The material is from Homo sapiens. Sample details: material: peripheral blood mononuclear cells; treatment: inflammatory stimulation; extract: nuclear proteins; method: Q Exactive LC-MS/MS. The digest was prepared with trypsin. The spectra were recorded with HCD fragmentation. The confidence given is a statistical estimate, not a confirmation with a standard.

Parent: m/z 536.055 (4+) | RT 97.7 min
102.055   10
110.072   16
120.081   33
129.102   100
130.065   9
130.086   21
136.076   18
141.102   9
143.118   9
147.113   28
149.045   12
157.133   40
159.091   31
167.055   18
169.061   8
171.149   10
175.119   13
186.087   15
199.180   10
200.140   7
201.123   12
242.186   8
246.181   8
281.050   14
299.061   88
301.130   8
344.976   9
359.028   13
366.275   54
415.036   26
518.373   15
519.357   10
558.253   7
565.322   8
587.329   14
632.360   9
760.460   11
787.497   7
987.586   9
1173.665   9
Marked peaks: 147.11 [y1 +K]; 632.36 [y5]; 760.46 [y6 +K]; 987.59 [y8 +NI]; 1173.67 [y9 +W]; 587.33 [y9²⁺]; 129.10 [y1-H2O]; 130.09 [y1-NH3]; 157.13 [a2]; 102.06 [Imm-E]; 159.09 [Imm-W]
Possible sequences:
1. ALKAQN[Deamidated]DLIWNIKDELKK | 0.55
2. ALKAQ[Deamidated]NDLIWNIKDELKK | 0.35
The doubt is over which residue is modified.